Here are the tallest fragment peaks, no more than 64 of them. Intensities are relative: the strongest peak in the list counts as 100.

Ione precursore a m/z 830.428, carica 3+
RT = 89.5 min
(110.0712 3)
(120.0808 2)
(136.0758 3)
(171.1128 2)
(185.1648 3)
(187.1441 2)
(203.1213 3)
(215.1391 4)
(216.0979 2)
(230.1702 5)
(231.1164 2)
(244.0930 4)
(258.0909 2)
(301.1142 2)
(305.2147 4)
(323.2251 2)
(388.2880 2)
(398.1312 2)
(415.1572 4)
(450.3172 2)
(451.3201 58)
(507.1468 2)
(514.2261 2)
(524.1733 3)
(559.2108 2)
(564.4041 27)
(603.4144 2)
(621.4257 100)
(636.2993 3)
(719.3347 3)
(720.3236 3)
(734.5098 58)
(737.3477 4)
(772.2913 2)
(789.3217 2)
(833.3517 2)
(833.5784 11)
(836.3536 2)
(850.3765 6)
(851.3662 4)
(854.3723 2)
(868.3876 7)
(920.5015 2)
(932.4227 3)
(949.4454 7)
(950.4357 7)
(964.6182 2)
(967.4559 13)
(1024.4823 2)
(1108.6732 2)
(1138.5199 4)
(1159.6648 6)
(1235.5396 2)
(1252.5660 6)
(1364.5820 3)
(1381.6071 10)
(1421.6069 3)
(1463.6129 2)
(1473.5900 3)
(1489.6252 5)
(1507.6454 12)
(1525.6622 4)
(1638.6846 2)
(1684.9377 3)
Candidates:
* LTGSYNTMVGNNEGSMVLGLK[TMTpro] (very strong)
Calculated monoisotopic mass: 2488.2626 Da | Matched intensity: 86% | Bond coverage: 15 of 20 | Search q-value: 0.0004 | Species: Rattus norvegicus | Stretches of unproven order: L1-T2, G3-N6, G14-S15
Labelled peaks: y1 451.32; y2 564.40; y3 621.43; y4 734.51; y5 833.58; y6 964.62; y8 1108.67; b2 215.14; b6 636.30; b7 737.35; b8 868.39; b9 967.46; b10 1024.48; b11 1138.52; b12 1252.57; b13 1381.61; b15 1525.66; y3-H2O 603.41; b7-H2O 719.33; b7-NH3 720.32; b8-H2O 850.38; b8-NH3 851.37; b9-H2O 949.45; b9-NH3 950.44; b12-NH3 1235.54; b13-NH3 1364.58; b14-NH3 1421.61; b15-H2O 1507.65; b16-H2O 1638.68; a2 187.14; LG internal 171.11; MV-CO internal 203.12; NT internal 216.10; MV internal 231.12; NE internal 244.09; NEG internal 301.11; GNNE internal 415.16; imm(Y) 136.08; cleaved tag 305.21

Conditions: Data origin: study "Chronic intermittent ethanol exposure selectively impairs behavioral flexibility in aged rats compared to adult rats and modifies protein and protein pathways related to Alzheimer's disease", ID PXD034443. The sample originates from Rattus norvegicus. The sample: material: hippocampus; time: young adult (8 weeks old at start); tmt mix: ethanol gavage and water gavage rats; fraction: 4. Proteolysis was carried out with trypsin. The mass spectrometer used for acquisition was Q Exactive HF.